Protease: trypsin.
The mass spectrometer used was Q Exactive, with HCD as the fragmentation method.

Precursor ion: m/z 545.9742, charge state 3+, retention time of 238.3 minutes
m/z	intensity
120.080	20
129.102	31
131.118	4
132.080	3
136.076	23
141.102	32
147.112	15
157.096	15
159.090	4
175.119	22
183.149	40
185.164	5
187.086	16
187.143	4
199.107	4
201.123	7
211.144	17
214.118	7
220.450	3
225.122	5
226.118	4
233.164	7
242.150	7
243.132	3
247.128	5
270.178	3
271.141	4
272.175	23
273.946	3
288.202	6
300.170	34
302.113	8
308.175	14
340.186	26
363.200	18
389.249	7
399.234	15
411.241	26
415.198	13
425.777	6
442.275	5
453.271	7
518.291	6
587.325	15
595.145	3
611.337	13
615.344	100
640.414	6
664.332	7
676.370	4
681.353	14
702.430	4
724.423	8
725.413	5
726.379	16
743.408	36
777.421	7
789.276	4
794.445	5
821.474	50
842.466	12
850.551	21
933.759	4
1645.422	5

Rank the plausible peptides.
1. VNGAPLELVQPETLR (0.99)

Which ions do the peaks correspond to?
175.119 = y1, 214.118 = b2, 226.118 = int. GAP, 271.141 = b3, 288.202 = y2, 308.175 = y5^2+, 340.186 = int. PLE, 363.200 = y6-H2O^2+, 389.249 = y3, 453.271 = int. PLEL, 518.291 = y4, 615.344 = y5, 664.332 = b7-NH3, 681.353 = b7, 726.379 = y6-NH3, 743.408 = y6, 777.421 = b8-NH3, 794.445 = b8, 842.466 = y7
Probable co-eluting peptide: GVIPLSTYLK [z=2] - 147.112 = y1, 157.096 = b2, 270.178 = b3, 611.337 = y5, 724.423 = y6, 821.474 = y7